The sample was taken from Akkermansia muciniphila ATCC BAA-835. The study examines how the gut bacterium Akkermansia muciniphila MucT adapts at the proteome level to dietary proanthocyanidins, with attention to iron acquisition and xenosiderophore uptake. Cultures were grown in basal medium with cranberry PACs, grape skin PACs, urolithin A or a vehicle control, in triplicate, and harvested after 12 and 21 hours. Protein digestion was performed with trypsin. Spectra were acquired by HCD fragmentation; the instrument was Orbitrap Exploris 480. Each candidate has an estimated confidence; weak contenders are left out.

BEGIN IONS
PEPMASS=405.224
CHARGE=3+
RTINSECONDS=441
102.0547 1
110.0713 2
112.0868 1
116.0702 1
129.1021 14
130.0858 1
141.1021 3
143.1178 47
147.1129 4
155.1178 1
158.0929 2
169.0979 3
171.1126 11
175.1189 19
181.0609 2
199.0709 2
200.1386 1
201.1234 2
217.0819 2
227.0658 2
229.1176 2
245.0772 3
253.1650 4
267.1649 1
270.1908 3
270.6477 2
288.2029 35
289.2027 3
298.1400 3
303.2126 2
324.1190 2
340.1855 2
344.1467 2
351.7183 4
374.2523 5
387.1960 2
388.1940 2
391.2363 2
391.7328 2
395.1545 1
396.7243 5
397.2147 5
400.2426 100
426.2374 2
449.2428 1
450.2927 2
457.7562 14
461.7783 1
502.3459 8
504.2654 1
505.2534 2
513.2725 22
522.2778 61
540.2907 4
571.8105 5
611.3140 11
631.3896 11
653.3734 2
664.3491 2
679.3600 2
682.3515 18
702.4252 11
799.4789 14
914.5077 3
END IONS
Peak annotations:
y1 +R: 175.1189
y2 +K: 303.2126
y3 +A: 374.2523
y4 +K: 502.3459
y5 +E: 631.3896
y6 +A: 702.4252
y6++: 351.7183
y7 +P: 799.4789
y7++: 400.2426
y8 +D: 914.5077
y8++: 457.7562
y9++ +E: 522.2778
y10++ +V: 571.8105
b2 +AV: 171.1126
y1-NH3: 158.0929
y7-H2O++: 391.2363
y7-NH3++: 391.7328
y8-NH3++: 449.2428
y9-H2O++: 513.2725
a2: 143.1178
internal-PA-CO: 141.1021
internal-PA: 169.0979
internal-KA: 200.1386
internal-VE-CO: 201.1234
internal-ED-CO: 217.0819
internal-ED-H2O: 227.0658
internal-VE: 229.1176
internal-ED: 245.0772
internal-PAE: 298.1400
internal-VED: 344.1467
internal-PAEK: 426.2374
imm E: 102.0547
imm R-NH3: 112.0868
Possible sequences:
1. AVEDPAEKAKR (99%)
Molecular formula: C51H88N16O18; Theoretical neutral mass: 1212.6463 Da; Explained intensity: 73%; Cleavages seen: 10 of 10; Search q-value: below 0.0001; Protein's organism: Akkermansia muciniphila; Precursor neutral mass: 1212.650 Da